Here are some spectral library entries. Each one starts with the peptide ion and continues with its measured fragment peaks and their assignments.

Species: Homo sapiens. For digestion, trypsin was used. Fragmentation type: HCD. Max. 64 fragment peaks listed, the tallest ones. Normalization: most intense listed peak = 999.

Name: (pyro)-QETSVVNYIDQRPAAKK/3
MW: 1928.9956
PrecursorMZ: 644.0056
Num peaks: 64
129.102 112 y(1)-H2O
130.086 55 y(1)-NH3
136.075 55 imm Y
147.113 88 y(1)
159.113 63 internal SV-CO
161.092 45
171.076 47
187.107 35 internal SV
200.139 35 internal AK
202.082 39
213.086 42 a(2)
214.118 90 internal VN
227.175 54
241.081 84 b(2)
250.118 77 internal NY-CO
278.113 51 internal NY
317.108 31
324.119 46 b(3)-H2O
340.259 50
342.129 179 b(3)
367.125 58
377.181 77 internal VNY
383.156 72
393.140 407
399.750 104 y(7)++
411.151 389 b(4)-H2O
429.163 86 b(4)
457.263 55 y(8)++
464.214 49
482.224 99
494.270 58
510.218 225 b(5)-H2O
513.808 89 y(9)++
514.326 69
528.230 57 b(5)
530.770 34
595.337 192 y(10)++
605.291 31
637.840 41
641.338 55
652.359 594 y(11)++
657.844 43
692.886 39 y(12)-H2O++
693.381 94 y(12)-NH3++
701.893 999 y(12)++
707.378 36
712.375 117
751.427 240 y(13)++
767.414 63
794.942 167 y(14)++
798.491 214 y(7)
841.419 88
845.972 37
880.500 52
913.518 139 y(8)
970.457 42
1026.605 86 y(9)
1043.565 43
1060.534 38
1085.486 58
1128.572 33
1157.603 41
1189.674 41 y(10)
1256.673 34
Match confidence: high, 99%